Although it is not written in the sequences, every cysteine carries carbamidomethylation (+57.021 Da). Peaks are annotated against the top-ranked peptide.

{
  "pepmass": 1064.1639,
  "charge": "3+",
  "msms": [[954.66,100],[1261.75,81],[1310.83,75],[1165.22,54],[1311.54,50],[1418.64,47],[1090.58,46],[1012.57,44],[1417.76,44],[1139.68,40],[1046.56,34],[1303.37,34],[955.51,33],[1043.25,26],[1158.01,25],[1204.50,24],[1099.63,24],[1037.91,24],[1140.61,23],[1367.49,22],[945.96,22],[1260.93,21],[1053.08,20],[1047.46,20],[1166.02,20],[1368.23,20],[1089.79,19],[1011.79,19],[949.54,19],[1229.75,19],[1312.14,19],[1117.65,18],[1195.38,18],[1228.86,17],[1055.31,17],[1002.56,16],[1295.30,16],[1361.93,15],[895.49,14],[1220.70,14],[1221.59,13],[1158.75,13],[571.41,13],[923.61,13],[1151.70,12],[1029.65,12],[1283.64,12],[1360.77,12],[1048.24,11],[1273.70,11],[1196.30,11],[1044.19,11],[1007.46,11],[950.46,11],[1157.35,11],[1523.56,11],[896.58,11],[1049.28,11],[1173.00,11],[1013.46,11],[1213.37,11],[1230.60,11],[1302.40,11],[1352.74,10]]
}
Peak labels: 954.66 (y16 2+), 1310.83 (y23 2+), 1012.57 (b10), 1417.76 (y25 2+), 1139.68 (y20 2+), 1204.50 (y21 2+), 1367.49 (y24 2+), 1260.93 (y22 2+), 1011.79 (y17 2+), 895.49 (b9-H2O), 571.41 (b6), 1283.64 (b13), 1013.46 (b10 M+1)
Candidate: EAGVTIVNEVGVDPGIDHMLAM[Oxidation]ECFDEVK
Confidence in the match: leaning, 70%
Alternative assignments: EAGVTIVNEVGVDPGIDHM[Oxidation]LAMECFDEVK (doubtful, 20%)
Precursor neutral mass: 3189.470 Da

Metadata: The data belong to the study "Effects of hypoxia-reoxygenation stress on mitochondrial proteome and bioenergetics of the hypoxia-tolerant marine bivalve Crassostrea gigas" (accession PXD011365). organism=Magallana gigas. Sample conditions: material: gill mitochondria; extract: phosphoprotein-enriched mitochondrial proteins. Protease: trypsin. MS2 resolution: low (0.5 m/z tolerance).